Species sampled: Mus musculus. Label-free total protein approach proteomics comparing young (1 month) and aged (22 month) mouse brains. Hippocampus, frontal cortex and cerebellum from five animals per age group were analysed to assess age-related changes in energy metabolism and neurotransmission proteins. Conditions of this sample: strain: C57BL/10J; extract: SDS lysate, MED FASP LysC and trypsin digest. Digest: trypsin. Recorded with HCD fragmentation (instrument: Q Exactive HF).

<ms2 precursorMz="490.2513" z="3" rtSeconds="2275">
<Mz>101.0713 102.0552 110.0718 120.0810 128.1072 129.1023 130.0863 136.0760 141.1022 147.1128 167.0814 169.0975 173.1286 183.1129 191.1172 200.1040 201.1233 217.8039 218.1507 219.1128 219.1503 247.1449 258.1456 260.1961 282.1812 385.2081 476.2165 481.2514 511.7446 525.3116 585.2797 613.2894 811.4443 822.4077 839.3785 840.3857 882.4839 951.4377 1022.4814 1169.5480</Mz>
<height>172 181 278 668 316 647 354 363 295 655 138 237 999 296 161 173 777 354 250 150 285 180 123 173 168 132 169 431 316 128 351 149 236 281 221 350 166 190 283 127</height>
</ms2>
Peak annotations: [(173.1286, "a2"), (201.1233, "b2"), (120.0810, "F immonium"), (147.1128, "y1"), (129.1023, "y1-H2O"), (130.0863, "y1-NH3"), (585.2797, "y11++"), (511.7446, "y10++"), (183.1129, "b2-H2O"), (219.1503, "VF-CO internal"), (1022.4814, "y10"), (822.4077, "y8"), (110.0718, "H immonium"), (218.1507, "y2"), (951.4377, "y9"), (102.0552, "E immonium"), (247.1449, "VF internal"), (282.1812, "b3-H2O"), (191.1172, "FA-CO internal"), (219.1128, "FA internal"), (525.3116, "y5"), (1169.5480, "y11")]
Peptide matches:
  VTVFAEGCHGHLAK (confidence 0.99)
PTMs: none
Chemical formula: C65H101N19O18S
Calculated monoisotopic mass: 1467.7293 Da
Protein: Electron transfer flavoprotein-ubiquinone oxidoreductase, mitochondrial (Etfdh, Q921G7)